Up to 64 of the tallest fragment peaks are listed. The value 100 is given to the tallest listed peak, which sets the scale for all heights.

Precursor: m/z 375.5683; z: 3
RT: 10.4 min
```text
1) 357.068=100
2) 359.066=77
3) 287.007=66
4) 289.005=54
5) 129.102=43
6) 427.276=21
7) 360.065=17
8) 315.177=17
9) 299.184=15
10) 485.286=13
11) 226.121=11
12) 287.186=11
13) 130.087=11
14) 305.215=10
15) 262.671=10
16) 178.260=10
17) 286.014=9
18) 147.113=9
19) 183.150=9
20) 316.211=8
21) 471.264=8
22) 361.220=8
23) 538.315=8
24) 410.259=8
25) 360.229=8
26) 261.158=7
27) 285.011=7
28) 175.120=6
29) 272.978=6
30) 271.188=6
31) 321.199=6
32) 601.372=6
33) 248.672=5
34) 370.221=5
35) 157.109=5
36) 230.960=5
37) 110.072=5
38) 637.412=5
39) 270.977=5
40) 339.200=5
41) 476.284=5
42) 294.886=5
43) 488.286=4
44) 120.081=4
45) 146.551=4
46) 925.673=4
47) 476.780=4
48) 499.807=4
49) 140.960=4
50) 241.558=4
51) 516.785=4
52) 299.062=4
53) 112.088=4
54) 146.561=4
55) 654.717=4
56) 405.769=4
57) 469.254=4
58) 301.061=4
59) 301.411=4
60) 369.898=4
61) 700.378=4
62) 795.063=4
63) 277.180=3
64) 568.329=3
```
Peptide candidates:
* RAAKPLQVNK - high
Modifications: none
Chemical formula: C49H89N17O13
Calculated mass: 1123.6826 Da
Error: +0.4 ppm
Intensity explained: 23%
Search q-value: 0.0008
Source protein: Serine/threonine-protein kinase VRK3 (VRK3, Q8IV63)
Position in protein: 220-229
Species: Homo sapiens
Order not shown by the fragments: R1-A3
Fragment ions:
147.113,y1
261.158,y2
360.229,y3
488.286,y4
601.372,y5
299.184,b3
427.276,b4
262.671,b5^2
637.412,b6
129.102,y1-H2O
130.087,y1-NH3
471.264,y4-NH3
476.284,y9-NH3^2
410.259,b4-NH3
271.188,a3
369.898,prec-NH3^3
112.088,immonium R-NH3

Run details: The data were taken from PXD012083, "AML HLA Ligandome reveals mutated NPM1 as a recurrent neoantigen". The sample derives from Homo sapiens. Experimental condition: clinical group: acute myeloid leukemia; extract: HLA-bound peptides (immunoprecipitation). The spectra come from peptides that were not subjected to protease digestion. The experiment used HCD for fragmentation.